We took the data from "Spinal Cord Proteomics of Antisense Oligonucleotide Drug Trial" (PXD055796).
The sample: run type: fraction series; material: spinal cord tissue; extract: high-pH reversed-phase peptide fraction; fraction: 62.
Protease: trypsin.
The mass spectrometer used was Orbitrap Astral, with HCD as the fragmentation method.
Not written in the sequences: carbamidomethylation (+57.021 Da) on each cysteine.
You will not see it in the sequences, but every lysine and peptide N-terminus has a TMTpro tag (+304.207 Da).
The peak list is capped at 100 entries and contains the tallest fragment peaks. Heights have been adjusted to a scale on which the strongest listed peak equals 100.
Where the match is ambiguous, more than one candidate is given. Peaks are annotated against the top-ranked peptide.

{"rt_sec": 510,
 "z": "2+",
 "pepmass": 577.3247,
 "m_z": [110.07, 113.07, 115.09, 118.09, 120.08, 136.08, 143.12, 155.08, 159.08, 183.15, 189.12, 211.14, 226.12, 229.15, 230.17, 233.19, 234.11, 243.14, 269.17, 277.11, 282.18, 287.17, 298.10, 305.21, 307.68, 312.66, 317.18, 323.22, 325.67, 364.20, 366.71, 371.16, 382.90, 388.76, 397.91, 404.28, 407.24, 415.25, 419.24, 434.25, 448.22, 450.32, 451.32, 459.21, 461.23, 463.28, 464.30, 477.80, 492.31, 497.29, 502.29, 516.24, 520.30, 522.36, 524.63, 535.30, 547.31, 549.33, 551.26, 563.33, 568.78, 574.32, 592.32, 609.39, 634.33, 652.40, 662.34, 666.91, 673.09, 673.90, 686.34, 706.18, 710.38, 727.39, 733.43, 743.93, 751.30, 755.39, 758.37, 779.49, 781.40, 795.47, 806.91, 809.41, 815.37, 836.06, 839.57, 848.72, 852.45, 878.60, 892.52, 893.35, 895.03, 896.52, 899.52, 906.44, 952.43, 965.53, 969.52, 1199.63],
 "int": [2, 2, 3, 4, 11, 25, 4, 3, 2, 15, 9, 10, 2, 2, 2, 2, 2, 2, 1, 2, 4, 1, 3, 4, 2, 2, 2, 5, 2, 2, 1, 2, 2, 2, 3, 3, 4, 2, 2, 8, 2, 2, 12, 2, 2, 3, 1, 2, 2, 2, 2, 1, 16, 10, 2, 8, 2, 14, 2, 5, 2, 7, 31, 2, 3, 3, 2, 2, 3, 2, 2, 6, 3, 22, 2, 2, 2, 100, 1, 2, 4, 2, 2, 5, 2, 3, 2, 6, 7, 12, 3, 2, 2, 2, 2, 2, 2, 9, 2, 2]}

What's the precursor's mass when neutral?
Evaluating 2 × (m/z − 1.00728) gives 1152.635 Da.

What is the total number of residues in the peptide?
Number of residues: 8.

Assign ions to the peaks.
y1 118.09, immonium Y 136.08, y2 189.12, int(PLA) 282.18, whole tag 305.21, b1 434.25, b2 535.30, b3-H2O 574.32, b3 592.32, a4 727.39, b4 755.39, b5 852.45, b6 965.53

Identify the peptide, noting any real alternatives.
{"ETGYPLAV": "99%"}

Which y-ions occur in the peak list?
y1 and y2.